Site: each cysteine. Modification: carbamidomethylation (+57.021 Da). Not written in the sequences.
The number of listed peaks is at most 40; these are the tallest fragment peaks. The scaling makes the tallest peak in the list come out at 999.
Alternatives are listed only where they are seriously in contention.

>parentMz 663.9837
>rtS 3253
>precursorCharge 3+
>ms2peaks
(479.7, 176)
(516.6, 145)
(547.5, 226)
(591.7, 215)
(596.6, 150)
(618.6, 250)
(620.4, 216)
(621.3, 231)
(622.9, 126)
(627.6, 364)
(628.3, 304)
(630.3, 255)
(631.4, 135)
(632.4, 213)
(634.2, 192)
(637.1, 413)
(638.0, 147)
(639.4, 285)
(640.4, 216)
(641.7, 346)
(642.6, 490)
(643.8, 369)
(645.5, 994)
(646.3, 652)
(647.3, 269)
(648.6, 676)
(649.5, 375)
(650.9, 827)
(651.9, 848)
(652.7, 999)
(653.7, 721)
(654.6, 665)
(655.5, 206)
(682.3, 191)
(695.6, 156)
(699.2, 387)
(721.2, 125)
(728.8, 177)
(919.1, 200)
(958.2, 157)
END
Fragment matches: nothing assigned
Best hit: no reliable match
Precursor neutral mass: 1988.929 Da

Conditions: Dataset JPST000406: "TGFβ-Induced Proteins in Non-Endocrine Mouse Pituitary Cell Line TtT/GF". Sample source (organism): Mus musculus. Recorded for this sample: strain: TtT/GF; material: cultured cells; silac mix: vehicle (light) and SB431542 TGFβ receptor I inhibitor (heavy); fraction: fraction 15. Cleaved with trypsin. Run on LTQ Orbitrap. Expect fragment mass errors of up to 0.5 m/z.